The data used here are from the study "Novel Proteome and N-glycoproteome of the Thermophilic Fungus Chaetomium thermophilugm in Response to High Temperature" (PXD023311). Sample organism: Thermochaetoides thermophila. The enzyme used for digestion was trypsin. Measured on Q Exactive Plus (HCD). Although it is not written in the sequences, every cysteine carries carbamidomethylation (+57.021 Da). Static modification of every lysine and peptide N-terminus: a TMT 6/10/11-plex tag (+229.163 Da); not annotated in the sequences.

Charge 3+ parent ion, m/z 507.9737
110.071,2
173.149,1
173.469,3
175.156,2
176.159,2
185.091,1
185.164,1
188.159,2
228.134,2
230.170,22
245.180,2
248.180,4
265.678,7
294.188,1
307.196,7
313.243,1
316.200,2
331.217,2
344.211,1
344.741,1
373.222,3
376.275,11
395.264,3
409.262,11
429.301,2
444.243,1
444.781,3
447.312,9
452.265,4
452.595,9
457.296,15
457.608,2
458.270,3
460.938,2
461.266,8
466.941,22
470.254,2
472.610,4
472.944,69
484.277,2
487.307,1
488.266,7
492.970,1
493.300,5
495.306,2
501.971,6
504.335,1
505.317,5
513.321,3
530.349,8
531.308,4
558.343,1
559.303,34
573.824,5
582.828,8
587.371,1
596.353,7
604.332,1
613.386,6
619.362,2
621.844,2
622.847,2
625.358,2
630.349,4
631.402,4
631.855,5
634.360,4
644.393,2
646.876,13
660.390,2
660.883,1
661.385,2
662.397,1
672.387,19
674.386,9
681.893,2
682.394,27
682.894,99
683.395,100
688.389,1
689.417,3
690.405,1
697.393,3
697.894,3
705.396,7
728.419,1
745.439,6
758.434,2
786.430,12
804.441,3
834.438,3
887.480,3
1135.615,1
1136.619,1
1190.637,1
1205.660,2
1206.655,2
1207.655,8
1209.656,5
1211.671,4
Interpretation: TKEAEEK (very likely, 90%)
Molecular formula: C58[13C]12H119N12[15N]3O21
Precursor mass error: -1.7 ppm
Bond coverage: 6 of 6
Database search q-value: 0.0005
From protein: Methyltransferase-like protein (CTHT_0004390, G0RZV9)
Protein's organism: Chaetomium thermophilum
Observed mass: 1520.899 Da
Residues whose order the peaks leave open: none
Annotated peaks:
m/z 376.275: y1
m/z 505.317: y2
m/z 634.360: y3
m/z 705.396: y4
m/z 834.438: y5
m/z 596.353: y6^2
m/z 331.217: b1
m/z 344.741: b2^2
m/z 409.262: b3^2
m/z 444.781: b4^2
m/z 573.824: b6^2
m/z 487.307: y2-H2O
m/z 501.971: prec-H2O^3
m/z 230.170: whole tag